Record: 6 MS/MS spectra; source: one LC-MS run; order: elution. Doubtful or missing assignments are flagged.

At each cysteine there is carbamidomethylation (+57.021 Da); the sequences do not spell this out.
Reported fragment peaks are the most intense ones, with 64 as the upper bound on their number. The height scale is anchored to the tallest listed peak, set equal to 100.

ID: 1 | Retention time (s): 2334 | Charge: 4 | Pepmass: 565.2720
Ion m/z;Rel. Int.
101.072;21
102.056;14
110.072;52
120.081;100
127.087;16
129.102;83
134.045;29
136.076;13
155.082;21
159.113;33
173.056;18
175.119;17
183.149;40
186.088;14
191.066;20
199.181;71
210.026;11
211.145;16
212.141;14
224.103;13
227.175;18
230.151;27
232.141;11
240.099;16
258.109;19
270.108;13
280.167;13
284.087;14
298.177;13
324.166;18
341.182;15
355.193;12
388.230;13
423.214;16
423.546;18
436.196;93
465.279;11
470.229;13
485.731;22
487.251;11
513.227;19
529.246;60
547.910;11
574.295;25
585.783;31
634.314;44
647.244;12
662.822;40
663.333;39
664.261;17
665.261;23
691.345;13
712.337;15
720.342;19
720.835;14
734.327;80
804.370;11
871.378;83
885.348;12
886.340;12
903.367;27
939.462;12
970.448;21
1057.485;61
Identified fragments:
101.072	imm(Q)
102.056	imm(E)
110.072	imm(H)
120.081	imm(F)
127.087	internal GP-CO
155.082	internal GP
173.056	internal DG
175.119	y_1
183.149	internal PI-CO
186.088	internal GQ
211.145	internal PI
212.141	b_2-H2O
230.151	b_2
232.141	y_2
240.099	internal EQ-H2O
258.109	internal EQ
270.108	internal DGP
280.167	internal PIS-H2O
298.177	internal PIS
324.166	internal SVH
341.182	b_3-H2O
388.230	y_4
423.214	y_12^3+
423.546	y_12^3+ M+1
436.196	y_8^2+
470.229	b_4-NH3
485.731	y_9^2+
487.251	b_4
529.246	y_10^2+
574.295	y_6
585.783	y_11^2+
634.314	b_5
662.822	y_13^2+
691.345	b_6
720.342	y_14^2+
734.327	y_7
804.370	y_16-NH3^2+
871.378	y_8
970.448	y_9
1057.485	y_10
Best match: TKEQFGQDGPISVHCS(fo)AGVGR [high]
Mods: formylation on S16
Molecular formula: C94H148N30O33S
Calculated monoisotopic mass: 2257.0546 Da
Share of listed intensity explained: 68%
Observed mass: 2257.059 Da
Residues the ladder does not order: T1-K2, E3-Q4, S16-A17, G18-V19

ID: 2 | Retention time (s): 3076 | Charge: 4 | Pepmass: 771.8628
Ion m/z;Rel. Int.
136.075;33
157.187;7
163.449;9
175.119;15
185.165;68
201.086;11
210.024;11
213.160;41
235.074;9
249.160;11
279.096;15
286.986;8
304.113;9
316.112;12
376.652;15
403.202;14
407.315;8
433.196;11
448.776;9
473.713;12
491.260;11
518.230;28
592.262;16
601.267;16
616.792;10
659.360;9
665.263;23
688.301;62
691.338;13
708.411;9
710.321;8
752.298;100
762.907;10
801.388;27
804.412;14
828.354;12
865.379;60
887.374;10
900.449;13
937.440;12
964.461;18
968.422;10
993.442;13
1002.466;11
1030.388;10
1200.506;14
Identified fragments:
136.075	imm(Y)
175.119	y_1
185.165	a_2
201.086	internal EA
213.160	b_2
235.074	internal SM(ox)
304.113	internal SDT
376.652	y_6^2+
403.202	y_3
433.196	y_7^2+
518.230	y_4
601.267	y_5-CH4SO
665.263	y_5
688.301	y_6-CH4SO
752.298	y_6
801.388	y_7-CH4SO
865.379	y_7
900.449	y_8-CH4SO
964.461	y_8
Best match: VLYEAELSQMQ(deam)THVSDTSVVLSM(ox)DNNR picked at isotope +1 [low] / VLYEAELSQ(deam)MQTHVSDTSVVLSM(ox)DNNR picked at isotope +1 [low] / VLYEAELSQMQTHVSDTSVVLSM(ox)DNNR picked at isotope +2 [very low]
The extra dalton could be deamidation or an isotope peak.
Taxon: Rattus norvegicus
Observed mass: 3083.422 Da (M+1 peak)

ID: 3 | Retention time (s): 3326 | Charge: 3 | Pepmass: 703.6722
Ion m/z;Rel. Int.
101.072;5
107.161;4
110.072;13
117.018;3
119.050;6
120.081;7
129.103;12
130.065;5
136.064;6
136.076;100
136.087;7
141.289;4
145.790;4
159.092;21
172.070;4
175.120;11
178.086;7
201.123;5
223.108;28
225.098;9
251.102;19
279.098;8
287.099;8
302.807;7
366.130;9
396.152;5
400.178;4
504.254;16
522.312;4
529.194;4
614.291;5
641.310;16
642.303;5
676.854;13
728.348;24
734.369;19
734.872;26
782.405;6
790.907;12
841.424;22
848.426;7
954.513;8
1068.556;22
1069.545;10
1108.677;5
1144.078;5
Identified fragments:
110.072	imm(H)
136.076	imm(Y)
172.070	internal GN
175.120	y_1
201.123	internal LS
223.108	a_2
225.098	internal SH
251.102	b_2
279.098	internal YD
287.099	internal N(deam)GN
366.130	internal SYD
396.152	b_3-H2O
504.254	y_5
529.194	b_4
641.310	y_6
676.854	y_13^2+
728.348	y_7
734.369	y_14^2+
734.872	y_14^2+ M+1
782.405	y_15-NH3^2+
790.907	y_15^2+
841.424	y_8
848.426	y_16^2+
954.513	y_9
1068.556	y_10
Best match: YSYDLN(deam)GNINLLSHGNSAR [high]
Mods: deamidation on N6
Molecular formula: C90H137N27O32
Calculated monoisotopic mass: 2107.9923 Da
Share of listed intensity explained: 75%
Observed mass: 2107.995 Da
Residues the ladder does not order: Y1-S2, G7-I9, G15-A18

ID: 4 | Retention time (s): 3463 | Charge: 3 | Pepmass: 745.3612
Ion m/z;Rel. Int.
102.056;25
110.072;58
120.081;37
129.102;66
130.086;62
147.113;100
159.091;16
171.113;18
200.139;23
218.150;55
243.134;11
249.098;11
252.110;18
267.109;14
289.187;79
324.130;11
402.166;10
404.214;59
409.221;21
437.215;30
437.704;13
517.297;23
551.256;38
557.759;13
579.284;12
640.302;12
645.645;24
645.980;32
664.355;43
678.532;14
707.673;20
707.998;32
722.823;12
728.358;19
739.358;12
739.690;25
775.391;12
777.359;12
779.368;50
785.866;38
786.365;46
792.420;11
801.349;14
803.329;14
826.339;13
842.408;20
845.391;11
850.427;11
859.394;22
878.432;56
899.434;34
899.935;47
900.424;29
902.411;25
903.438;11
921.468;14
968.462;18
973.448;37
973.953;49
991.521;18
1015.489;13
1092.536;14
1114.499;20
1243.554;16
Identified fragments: nothing assigned
Best match: none found
Observed mass: 2233.062 Da

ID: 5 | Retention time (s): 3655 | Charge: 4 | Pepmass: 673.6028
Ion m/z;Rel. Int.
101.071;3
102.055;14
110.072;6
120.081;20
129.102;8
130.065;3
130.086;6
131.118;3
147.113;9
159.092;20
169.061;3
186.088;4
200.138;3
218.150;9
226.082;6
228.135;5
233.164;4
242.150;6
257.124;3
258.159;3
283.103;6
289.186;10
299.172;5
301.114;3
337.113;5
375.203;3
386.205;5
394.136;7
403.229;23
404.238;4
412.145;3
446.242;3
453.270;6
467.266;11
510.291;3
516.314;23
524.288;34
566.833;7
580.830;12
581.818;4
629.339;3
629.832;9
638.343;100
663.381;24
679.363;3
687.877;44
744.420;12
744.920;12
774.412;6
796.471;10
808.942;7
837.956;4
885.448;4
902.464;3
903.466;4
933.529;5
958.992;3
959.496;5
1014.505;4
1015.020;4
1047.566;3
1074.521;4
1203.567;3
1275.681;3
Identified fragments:
101.071	imm(Q)
102.055	imm(E)
110.072	imm(H)
120.081	imm(F)
129.102	y_1-H2O
130.086	y_1-NH3
147.113	y_1
200.138	y_2-H2O
218.150	y_2
242.150	b_2
283.103	internal EGN-H2O
301.114	internal EGN
375.203	internal QFV
467.266	b_8^2+
524.288	b_9^2+
580.830	b_10^2+
629.339	b_11^2+
796.471	b_7
933.529	b_8
1047.566	b_9
Best match: IQVRLGEHNIN(-nh3)VLEGNEQFVNSAK [very low]
Observed mass: 2690.382 Da

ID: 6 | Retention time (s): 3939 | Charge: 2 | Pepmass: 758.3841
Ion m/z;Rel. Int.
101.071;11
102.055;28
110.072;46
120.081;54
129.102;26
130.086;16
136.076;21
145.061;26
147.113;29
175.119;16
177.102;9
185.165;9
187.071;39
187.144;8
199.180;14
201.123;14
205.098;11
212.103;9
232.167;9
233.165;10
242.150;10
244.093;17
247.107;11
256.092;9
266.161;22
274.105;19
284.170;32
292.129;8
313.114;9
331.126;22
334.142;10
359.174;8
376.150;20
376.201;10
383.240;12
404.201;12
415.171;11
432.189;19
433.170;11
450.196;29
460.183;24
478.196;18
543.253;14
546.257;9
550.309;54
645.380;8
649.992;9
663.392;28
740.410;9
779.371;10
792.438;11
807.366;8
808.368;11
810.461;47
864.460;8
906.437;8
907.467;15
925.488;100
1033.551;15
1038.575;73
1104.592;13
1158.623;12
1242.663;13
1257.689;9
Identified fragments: nothing assigned
Best match: no confident match
Observed mass: 1514.754 Da

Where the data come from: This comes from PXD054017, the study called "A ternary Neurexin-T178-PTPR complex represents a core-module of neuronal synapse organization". Species listed for the study: Mus musculus and Rattus norvegicus. The sample: genotype: T178B knockdown (shRNA); treatment: affinity purification with anti-PTPRS; method: Q Exactive HF-X, HCD top25. Digestion protease: trypsin.